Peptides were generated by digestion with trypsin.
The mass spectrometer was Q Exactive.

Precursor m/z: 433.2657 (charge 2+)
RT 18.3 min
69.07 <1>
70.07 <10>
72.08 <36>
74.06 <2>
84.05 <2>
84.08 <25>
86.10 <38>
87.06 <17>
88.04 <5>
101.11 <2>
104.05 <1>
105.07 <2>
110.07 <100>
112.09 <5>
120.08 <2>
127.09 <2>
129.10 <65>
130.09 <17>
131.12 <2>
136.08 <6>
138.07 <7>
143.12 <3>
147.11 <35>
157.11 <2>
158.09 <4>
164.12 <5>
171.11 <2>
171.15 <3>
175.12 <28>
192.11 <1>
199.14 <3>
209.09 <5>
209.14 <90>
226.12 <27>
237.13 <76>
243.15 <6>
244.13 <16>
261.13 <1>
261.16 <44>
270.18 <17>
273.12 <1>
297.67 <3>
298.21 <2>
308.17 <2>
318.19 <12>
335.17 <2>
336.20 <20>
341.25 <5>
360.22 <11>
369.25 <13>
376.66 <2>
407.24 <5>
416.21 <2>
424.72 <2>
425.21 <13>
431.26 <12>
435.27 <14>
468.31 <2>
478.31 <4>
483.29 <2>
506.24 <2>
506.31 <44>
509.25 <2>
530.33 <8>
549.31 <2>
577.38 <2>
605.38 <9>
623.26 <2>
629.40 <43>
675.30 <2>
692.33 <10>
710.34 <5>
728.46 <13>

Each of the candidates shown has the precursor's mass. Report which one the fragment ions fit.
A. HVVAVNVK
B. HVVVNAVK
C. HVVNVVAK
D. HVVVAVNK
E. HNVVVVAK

D, HVVVAVNK. Looking at matched b and y ions, we get 9 for A, 9 for B, 7 for C, 12 for D and 3 for E.

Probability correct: 0.99
What each peak is:
- y1, 147.11
- y2, 261.16
- y3, 360.22
- y4, 431.26
- y5, 530.33
- y6, 629.40
- y7, 728.46
- b2, 237.13
- b3, 336.20
- b4, 435.27
- b5, 506.31
- b6, 605.38
- y1-H2O, 129.10
- y1-NH3, 130.09
- y2-H2O, 243.15
- y2-NH3, 244.13
- b3-H2O, 318.19
- a2, 209.14
- a5, 478.31
- a6, 577.38
- int. VA-CO, 143.12
- int. VA, 171.11
- int. VV-CO, 171.15
- int. VV, 199.14
- int. VVA, 270.18
- int. VVV, 298.21
- int. VVVA, 369.25
- imm V, 72.08
- imm K-NH3, 84.08
- imm N, 87.06
- imm K, 101.11
- imm H, 110.07